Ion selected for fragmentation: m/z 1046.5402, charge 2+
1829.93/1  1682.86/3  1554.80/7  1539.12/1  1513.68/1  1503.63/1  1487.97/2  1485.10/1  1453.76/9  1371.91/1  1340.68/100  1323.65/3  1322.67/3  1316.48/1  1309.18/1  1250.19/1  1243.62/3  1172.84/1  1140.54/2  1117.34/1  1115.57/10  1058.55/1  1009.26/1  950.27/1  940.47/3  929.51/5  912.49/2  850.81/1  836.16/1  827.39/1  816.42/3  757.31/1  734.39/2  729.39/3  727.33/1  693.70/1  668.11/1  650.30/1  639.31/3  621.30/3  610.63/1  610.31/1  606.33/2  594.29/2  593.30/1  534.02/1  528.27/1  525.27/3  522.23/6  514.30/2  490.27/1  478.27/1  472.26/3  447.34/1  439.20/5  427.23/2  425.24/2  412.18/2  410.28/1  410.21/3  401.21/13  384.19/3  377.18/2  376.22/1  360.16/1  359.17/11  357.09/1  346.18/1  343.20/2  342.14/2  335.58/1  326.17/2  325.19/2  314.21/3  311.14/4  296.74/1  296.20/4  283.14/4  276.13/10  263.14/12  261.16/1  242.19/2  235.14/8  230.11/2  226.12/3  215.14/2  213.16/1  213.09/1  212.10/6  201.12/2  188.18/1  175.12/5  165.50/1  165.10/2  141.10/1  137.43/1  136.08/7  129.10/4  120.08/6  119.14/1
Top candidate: VYFQTLPQGELSSQLPER
Estimated probability: 99%
Also possible: n/a
Elemental formula: C94H146N24O30 | Calculated monoisotopic mass: 2091.0637 Da | Explained intensity: 74% | Observed mass: 2091.066 Da
Interpreted peaks: 175.12 -> y1; 401.21 -> y3; 514.30 -> y4; 729.39 -> y6; 816.42 -> y7; 929.51 -> y8; 1058.55 -> y9; 1115.57 -> y10; 1243.62 -> y11; 1340.68 -> y12; 1453.76 -> y13; 1554.80 -> y14; 1682.86 -> y15; 1829.93 -> y16; 263.14 -> b2; 410.21 -> b3; 639.31 -> b5; 384.19 -> y3-17; 1322.67 -> y12-18; 1323.65 -> y12-17; 621.30 -> b5-18; 734.39 -> b6-18; 235.14 -> a2; 201.12 -> LS internal; 212.10 -> QT-18 internal; 215.14 -> TL internal; 226.12 -> PQ internal; 230.11 -> QT internal; 276.13 -> FQ internal; 283.14 -> YF-28 internal; 311.14 -> YF internal; 325.19 -> QTL-18 internal; 343.20 -> QTL internal; 359.17 -> FQT-18 internal; 377.18 -> FQT internal; 412.18 -> PQGE internal; 439.20 -> YFQ internal; 490.27 -> FQTL internal; 525.27 -> PQGEL internal; 120.08 -> immonium F; 136.08 -> immonium Y

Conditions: Sample source (organism): Homo sapiens. The sample: clinical group: histologically normal; time: adult; material: frontal cortex; extract: SDS-PAGE gel protein fractionation; method: gel fractionation, LTQ Orbitrap Elite; fraction: 07. enzyme=trypsin. Fragmentation mode: HCD.